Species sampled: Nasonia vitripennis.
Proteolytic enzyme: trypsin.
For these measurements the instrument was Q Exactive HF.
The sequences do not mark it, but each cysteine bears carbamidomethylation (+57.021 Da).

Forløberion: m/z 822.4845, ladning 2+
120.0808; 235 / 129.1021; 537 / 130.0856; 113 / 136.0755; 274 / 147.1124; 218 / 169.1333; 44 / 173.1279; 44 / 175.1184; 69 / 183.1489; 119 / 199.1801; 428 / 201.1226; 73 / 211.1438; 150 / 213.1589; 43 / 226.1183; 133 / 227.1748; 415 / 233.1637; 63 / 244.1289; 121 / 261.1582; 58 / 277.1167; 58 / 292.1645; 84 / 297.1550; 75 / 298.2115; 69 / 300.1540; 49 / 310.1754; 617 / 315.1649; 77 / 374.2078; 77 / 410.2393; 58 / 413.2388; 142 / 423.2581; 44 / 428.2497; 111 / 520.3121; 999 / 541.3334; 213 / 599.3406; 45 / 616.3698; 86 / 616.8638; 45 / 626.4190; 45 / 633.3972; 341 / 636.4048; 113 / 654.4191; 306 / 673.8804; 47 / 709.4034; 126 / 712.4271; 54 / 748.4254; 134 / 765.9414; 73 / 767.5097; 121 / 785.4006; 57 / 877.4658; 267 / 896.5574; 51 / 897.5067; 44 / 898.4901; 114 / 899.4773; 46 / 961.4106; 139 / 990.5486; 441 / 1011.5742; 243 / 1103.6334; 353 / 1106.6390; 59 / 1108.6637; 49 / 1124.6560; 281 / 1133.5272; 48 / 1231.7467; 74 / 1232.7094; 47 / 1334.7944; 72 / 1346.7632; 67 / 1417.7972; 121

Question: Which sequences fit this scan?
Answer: LLADKLLEDIPIYK
Conf.: almost certain, 99%

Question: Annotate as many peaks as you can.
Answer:
129.1021	y1-H2O
130.0856	y1-NH3
136.0755	Y immonium
147.1124	y1
183.1489	int(IP-CO)
199.1801	a2
211.1438	int(IP)
227.1748	b2
244.1289	int(DK)
292.1645	y2-H2O
298.2115	b3
300.1540	int(LAD)
310.1754	y2
315.1649	int(ADK)
374.2078	int(PIY)
413.2388	b4
423.2581	y3
428.2497	int(LADK)
520.3121	y4
541.3334	b5
616.3698	y10^2
626.4190	a6
633.3972	y5
636.4048	b6-H2O
654.4191	b6
673.8804	y11^2
709.4034	y12^2
748.4254	y6
765.9414	y13^2
767.5097	b7
877.4658	y7
990.5486	y8
1011.5742	b9
1103.6334	y9
1106.6390	b10-H2O
1124.6560	b10
1334.7944	b12
1346.7632	y11
1417.7972	y12